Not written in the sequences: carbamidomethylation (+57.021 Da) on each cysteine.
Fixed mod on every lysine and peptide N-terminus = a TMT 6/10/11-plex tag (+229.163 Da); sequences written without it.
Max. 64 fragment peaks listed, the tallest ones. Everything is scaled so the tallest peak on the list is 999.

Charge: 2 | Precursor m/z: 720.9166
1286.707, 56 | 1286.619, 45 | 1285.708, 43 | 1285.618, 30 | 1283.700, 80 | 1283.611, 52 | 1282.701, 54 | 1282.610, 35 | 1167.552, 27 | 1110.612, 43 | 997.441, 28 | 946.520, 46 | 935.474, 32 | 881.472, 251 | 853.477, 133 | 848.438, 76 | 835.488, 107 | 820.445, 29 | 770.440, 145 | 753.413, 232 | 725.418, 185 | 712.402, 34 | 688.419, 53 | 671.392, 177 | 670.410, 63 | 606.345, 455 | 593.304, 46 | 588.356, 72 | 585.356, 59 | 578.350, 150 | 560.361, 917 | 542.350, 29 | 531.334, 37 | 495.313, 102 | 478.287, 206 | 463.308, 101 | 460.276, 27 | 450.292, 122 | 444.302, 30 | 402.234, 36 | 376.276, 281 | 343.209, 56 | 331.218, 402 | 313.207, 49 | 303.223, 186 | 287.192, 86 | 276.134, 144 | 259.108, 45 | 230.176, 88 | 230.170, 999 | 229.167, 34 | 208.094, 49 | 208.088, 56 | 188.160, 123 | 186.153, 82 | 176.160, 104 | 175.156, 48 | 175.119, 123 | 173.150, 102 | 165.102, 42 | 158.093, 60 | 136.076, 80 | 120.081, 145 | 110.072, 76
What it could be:
1. TFQFQPSK (99%)
Mods: only the fixed ones; Error: +0.6 ppm; Intensity explained: 69%; Bond coverage: 7 of 7; From protein: Scavenger receptor class B member 1 (SCARB1, Q8WTV0); Residues: 118-125; Organism: Homo sapiens; Measured neutral mass: 1439.819 Da; Residues whose order the peaks leave open: none
Fragment assignments:
* 120.081 = F immonium
* 230.170 = whole tag
* 276.134 = FQ internal
* 303.223 = a1
* 331.218 = b1
* 376.276 = y1
* 450.292 = a2
* 460.276 = b2-18
* 463.308 = y2
* 478.287 = b2
* 542.350 = y3-18
* 560.361 = y3
* 578.350 = a3
* 606.345 = b3
* 670.410 = y4-18
* 671.392 = y4-17
* 688.419 = y4
* 712.402 = precursor-17^2+
* 725.418 = a4
* 753.413 = b4
* 835.488 = y5
* 853.477 = a5
* 881.472 = b5
* 946.520 = y6-17
* 1110.612 = y7

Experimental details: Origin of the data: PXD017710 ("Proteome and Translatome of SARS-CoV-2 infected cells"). Sample origin: Homo sapiens. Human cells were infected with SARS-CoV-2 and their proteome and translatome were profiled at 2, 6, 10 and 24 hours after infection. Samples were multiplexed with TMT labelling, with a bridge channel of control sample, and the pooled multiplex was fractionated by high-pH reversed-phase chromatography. Sample conditions: run type: fraction series; material: cells; fraction: 7. Digestion was done with trypsin. Fragmentation: HCD; instrument: Q Exactive HF.